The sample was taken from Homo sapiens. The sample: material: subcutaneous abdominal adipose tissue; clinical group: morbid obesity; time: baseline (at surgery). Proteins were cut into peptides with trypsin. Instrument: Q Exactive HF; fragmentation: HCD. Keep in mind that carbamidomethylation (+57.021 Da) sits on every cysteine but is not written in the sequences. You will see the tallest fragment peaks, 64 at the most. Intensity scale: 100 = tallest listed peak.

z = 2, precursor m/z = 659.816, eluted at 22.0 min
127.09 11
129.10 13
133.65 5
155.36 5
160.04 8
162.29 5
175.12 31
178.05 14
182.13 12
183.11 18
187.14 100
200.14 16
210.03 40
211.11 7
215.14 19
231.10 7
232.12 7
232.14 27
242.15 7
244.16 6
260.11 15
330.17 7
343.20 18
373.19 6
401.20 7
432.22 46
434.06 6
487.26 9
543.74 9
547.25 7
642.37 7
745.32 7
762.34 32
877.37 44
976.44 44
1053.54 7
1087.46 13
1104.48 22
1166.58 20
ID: TIQVDNTDAEGR
Certainty: 0.99
Modified residues: none | Molecular formula: C52H87N17O23 | Monoisotopic mass: 1317.6161 Da | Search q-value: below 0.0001 | Stretches of unproven order: T1-I2, N6-T7, A9-E10
Ion assignments:
175.12 → y1
187.14 → a2
215.14 → b2
232.14 → y2
242.15 → int. IQ
343.20 → b3
432.22 → y4
543.74 → y10-H2O(2+)
547.25 → y5
745.32 → y7-NH3
762.34 → y7
877.37 → y8
976.44 → y9
1087.46 → y10-NH3
1104.48 → y10